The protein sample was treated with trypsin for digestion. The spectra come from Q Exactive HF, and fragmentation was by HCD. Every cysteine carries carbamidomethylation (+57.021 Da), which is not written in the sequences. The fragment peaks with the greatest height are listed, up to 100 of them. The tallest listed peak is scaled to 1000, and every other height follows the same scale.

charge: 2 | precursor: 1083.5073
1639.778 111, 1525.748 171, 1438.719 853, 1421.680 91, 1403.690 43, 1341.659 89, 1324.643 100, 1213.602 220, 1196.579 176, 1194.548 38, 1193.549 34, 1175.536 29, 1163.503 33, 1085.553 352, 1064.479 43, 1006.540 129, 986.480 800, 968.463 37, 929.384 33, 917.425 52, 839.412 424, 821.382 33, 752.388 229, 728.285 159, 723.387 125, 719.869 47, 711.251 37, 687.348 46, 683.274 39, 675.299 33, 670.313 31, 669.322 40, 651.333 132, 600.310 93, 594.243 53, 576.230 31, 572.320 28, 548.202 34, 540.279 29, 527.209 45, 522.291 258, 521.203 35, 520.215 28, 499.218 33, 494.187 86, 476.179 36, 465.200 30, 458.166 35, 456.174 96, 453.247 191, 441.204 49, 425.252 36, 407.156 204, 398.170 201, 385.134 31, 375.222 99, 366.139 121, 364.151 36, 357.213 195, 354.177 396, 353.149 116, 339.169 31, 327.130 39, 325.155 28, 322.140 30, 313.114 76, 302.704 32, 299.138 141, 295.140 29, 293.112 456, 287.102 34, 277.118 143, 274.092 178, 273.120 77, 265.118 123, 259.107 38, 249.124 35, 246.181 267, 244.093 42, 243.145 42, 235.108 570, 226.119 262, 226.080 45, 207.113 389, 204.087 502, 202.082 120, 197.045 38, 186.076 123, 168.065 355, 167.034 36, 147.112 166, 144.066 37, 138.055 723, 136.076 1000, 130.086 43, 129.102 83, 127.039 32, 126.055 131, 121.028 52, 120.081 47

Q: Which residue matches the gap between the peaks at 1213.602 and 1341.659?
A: The interval measures 128.057 and matches glutamine (Q), residue mass 128.059.

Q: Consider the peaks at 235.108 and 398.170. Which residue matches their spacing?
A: Between the peaks lies a gap of 163.062, matching tyrosine (Y), for which the residue mass is 163.063.

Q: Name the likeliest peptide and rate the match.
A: AYYENSPQQVFSTEFEVK (confidence 99%)

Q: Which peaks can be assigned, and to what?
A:
120.081	Imm-F
129.102	y1-H2O
130.086	y1-NH3
136.076	Imm-Y
147.112	y1
202.082	internal NS
207.113	a2
226.080	internal EN-H2O
226.119	internal PQ
235.108	b2
244.093	internal EN
246.181	y2
249.124	internal EF-CO
259.107	internal EF-H2O
265.118	internal YE-CO
277.118	internal EF
293.112	internal YE
299.138	internal YY-CO
327.130	internal YY
354.177	internal PQQ
357.213	y3-H2O
375.222	y3
398.170	b3
407.156	internal YEN
453.247	internal PQQV
456.174	internal YYE
465.200	internal FSTE
494.187	internal YENS
499.218	a4
522.291	y4
527.209	b4
600.310	internal PQQVF
651.333	y5
687.348	internal PQQVFS
719.869	y12++
728.285	b6
752.388	y6
839.412	y7
968.463	y8-H2O
986.480	y8
1085.553	y9
1163.503	b10-NH3
1196.579	y10-NH3
1213.602	y10
1324.643	y11-NH3
1341.659	y11
1421.680	y12-NH3
1438.719	y12
1525.748	y13
1639.778	y14

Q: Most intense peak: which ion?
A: The ion Imm-Y accounts for m/z 136.076: the immonium ion of tyrosine.

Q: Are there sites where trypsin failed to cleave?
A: Zero.

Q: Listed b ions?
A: b2, b3, b4 and b6.

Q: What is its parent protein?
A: Complement C3 (C3, P01024), residues 208 to 225.